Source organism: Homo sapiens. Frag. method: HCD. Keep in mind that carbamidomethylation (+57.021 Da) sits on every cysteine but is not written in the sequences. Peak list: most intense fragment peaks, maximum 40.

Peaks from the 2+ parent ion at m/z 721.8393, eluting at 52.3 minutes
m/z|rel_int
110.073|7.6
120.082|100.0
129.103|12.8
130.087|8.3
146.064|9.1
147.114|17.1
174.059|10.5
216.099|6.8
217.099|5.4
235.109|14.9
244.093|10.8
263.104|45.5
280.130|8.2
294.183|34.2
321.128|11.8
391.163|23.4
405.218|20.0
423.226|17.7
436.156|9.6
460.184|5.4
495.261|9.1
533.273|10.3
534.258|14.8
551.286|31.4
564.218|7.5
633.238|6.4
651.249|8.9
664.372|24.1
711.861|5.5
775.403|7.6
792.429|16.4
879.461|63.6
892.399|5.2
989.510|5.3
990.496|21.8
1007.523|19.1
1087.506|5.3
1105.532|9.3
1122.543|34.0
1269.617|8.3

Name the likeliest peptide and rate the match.
(ac)-MFDQSQIQEFK
Match probability: 0.99

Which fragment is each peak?
imm. F: 120.082
y7: 879.461
internal-FD: 263.104
y2: 294.183
y9: 1122.543
y4: 551.286
y5: 664.372
internal-FDQ: 391.163
y8-NH3: 990.496
y3-H2O: 405.218
y8: 1007.523
y3: 423.226
y1: 147.114
y6: 792.429
internal-FD-CO: 235.109
y4-NH3: 534.258
y1-H2O: 129.103
b2: 321.128
internal-DQ: 244.093
b1: 174.059
y4-H2O: 533.273
b3: 436.156
y9-NH3: 1105.532
y8-H2O^2: 495.261
a1: 146.064
b5: 651.249
y1-NH3: 130.087
y10: 1269.617
y6-NH3: 775.403
b4: 564.218
internal-QS: 216.099
b5-H2O: 633.238
y8-H2O: 989.510
b7: 892.399

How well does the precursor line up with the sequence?
Since the calculated m/z is 721.8347, the error works out to +6.4 ppm.